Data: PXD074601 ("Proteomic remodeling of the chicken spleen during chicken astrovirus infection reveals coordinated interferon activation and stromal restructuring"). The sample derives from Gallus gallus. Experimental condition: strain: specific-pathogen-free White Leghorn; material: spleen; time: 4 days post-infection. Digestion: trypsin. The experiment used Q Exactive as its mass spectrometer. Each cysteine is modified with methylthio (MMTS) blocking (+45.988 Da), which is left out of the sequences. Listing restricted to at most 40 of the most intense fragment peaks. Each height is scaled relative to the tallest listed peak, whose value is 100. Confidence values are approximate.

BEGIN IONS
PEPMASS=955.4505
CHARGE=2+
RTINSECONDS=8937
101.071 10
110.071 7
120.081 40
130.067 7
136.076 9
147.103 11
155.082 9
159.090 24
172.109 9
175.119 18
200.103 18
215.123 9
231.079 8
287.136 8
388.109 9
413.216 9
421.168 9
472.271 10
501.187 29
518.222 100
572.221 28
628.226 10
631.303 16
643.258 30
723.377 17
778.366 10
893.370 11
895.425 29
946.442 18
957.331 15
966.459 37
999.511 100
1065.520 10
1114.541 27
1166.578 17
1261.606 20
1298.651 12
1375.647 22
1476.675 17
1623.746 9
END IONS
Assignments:
175.12  y1
421.17  y3
518.22  y4
631.30  y5
999.51  y9
1114.54  y10
1261.61  y11
1375.65  y12
1623.75  y14
200.10  b2
287.14  b3
893.37  b8-H2O
101.07  a1
172.11  a2
946.44  precursor-H2O++
120.08  imm(F)
Interpretation: QASFTNFDPTGLLPPCR
Probability correct: 99%
Mods: only the fixed ones; Formula: C84H128N22O25S2; Monoisotopic mass: 1908.8862 Da; Precursor error: +0.1 ppm; Explained intensity: 54%; Protein's organism: Gallus gallus; Residues whose order the peaks leave open: Q1-A2, F4-T5, P9-L12, P15-C16